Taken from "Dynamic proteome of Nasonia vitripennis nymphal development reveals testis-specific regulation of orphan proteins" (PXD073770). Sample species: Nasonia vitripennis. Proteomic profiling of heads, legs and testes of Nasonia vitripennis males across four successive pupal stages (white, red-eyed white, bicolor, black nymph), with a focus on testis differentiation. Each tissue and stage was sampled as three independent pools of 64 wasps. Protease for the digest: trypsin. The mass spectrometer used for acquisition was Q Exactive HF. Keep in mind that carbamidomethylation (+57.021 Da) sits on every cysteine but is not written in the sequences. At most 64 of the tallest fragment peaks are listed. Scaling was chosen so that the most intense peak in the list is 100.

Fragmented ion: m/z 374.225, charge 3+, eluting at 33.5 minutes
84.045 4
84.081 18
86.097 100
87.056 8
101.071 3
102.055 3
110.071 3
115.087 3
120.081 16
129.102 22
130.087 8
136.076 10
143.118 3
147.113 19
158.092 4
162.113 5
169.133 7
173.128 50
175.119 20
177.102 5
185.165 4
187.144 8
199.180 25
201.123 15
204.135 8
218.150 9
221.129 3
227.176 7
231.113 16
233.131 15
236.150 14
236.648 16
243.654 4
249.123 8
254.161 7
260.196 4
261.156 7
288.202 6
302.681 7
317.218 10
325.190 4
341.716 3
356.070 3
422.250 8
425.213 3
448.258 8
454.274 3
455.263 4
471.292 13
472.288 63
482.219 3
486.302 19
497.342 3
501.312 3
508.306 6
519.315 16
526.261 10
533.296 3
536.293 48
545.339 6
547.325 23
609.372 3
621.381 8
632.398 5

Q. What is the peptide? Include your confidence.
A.
#1 RPPANLPSLR (near certain, 99%)

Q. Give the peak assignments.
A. [(175.12, "y1"), (288.20, "y2"), (472.29, "y4"), (236.65, "y4^2+"), (254.16, "b2"), (422.25, "b4"), (536.29, "b5"), (325.19, "b6^2+"), (158.09, "y1-17"), (454.27, "y4-18"), (455.26, "y4-17"), (236.15, "b2-18"), (86.10, "imm L/I"), (87.06, "imm N")]

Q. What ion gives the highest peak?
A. Assignment for m/z 86.097: imm L/I, i.e. the immonium ion of leucine or isoleucine.